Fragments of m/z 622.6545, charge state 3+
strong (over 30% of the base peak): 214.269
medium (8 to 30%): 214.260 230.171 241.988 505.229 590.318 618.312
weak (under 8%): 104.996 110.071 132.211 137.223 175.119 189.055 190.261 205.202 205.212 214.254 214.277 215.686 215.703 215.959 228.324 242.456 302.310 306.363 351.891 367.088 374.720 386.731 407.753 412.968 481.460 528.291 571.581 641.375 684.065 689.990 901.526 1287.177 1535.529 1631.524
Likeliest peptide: (tmt)-DC(cam)LPAAGSSHLQQPR
Posterior probability: 0.90
Modified residues: a TMT 6/10/11-plex tag on the N-terminus and carbamidomethylation on C2
Monoisotopic mass: 1864.9417 Da
Error: +0.0 ppm
Matched intensity: 22%
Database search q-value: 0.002
Source protein: Inositol-trisphosphate 3-kinase A (ITPKA, P23677)
Position in protein: 104-118
Precursor neutral mass: 1864.942 Da
Assigned peaks:
- 110.071: immonium H
- 175.119: y1
- 230.171: cleaved tag
- 505.229: b2
- 528.291: y4
- 590.318: a3
- 618.312: b3
- 641.375: y5

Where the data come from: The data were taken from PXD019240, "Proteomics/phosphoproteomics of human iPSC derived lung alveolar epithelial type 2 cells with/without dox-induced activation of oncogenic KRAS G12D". The sample was obtained from Homo sapiens. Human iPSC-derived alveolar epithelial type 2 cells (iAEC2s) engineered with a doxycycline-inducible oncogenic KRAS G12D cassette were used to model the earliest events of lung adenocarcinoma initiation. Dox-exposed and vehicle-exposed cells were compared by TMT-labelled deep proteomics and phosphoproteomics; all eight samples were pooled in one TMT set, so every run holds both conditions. The proteins underwent trypsin digestion. Acquired on Q Exactive HF-X. The software merged each recognised isotope cluster into one peak at charge 1.